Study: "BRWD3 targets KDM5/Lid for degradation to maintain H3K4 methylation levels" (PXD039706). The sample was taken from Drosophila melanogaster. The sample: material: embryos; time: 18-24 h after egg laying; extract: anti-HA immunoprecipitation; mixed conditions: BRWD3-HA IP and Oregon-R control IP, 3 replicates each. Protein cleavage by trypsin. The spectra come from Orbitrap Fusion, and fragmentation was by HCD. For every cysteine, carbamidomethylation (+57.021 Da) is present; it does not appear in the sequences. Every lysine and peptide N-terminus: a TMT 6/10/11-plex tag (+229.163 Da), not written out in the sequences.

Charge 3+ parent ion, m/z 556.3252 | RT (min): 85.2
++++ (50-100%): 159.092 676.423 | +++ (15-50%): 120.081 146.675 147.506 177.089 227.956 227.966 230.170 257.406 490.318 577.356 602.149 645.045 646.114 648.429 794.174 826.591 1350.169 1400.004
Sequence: LYAVWESVGGK (highly likely, 90%)
Precursor mass error: +2.5 ppm; Matched intensity: 50%; Bonds covered: 3 of 10; Source protein: GH08893p (Dmel\CG11790, Q8SWX6); Location: 164-174; Protein's organism: Drosophila melanogaster; Order not fixed by the main ion series: L1-A3, W5-V8, G9-K11
Fragment assignments: 159.092 -> immonium W, 230.170 -> tag ion, 490.318 -> y3, 577.356 -> b3, 648.429 -> a4, 676.423 -> b4